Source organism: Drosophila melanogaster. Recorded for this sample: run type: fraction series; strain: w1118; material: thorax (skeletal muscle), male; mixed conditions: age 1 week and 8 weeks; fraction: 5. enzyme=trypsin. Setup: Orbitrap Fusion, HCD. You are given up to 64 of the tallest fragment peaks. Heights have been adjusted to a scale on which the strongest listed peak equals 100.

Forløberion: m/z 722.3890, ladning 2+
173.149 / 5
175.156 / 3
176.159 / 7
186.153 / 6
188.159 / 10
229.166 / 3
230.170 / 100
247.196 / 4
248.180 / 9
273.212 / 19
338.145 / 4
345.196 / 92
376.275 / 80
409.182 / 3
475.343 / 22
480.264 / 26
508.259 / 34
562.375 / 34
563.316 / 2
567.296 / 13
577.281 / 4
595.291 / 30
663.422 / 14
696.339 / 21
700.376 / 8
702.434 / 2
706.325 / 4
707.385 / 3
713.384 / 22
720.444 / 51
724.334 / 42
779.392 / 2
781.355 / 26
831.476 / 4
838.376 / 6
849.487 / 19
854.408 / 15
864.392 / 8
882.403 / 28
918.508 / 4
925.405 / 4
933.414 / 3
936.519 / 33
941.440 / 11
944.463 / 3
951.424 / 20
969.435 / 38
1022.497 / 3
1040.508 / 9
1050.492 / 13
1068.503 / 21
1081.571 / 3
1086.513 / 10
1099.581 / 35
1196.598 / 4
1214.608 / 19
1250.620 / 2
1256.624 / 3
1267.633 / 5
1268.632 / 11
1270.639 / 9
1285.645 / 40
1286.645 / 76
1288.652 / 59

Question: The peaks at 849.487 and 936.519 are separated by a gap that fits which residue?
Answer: Measured gap 87.032 versus residue mass 87.032: a match to serine (S).

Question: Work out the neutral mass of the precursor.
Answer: The neutral mass is 1442.763 Da, from (m/z − 1.00728) × 2.

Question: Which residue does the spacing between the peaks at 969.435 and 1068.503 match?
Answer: Peak-to-peak difference 99.068; matches valine (V), residue mass 99.068.

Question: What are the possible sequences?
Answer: [TMT6plex]-DYSEGTSVK[TMT6plex] [high, 99%]

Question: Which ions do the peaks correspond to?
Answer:
230.170,intact tag
345.196,b1+
376.275,y1+
475.343,y2+
480.264,a2+
508.259,b2+
562.375,y3+
567.296,a3+
577.281,b3-H2O+
595.291,b3+
663.422,y4+
696.339,a4+
702.434,y5-H2O+
706.325,b4-H2O+
713.384,precursor-H2O++
720.444,y5+
724.334,b4+
781.355,b5+
831.476,y6-H2O+
849.487,y6+
854.408,a6+
864.392,b6-H2O+
882.403,b6+
918.508,y7-H2O+
936.519,y7+
941.440,a7+
951.424,b7-H2O+
969.435,b7+
1040.508,a8+
1050.492,b8-H2O+
1068.503,b8+
1081.571,y8-H2O+
1099.581,y8+

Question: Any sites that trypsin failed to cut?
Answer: No.

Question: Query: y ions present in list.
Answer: y1, y2, y3, y4, y5, y6, y7 and y8.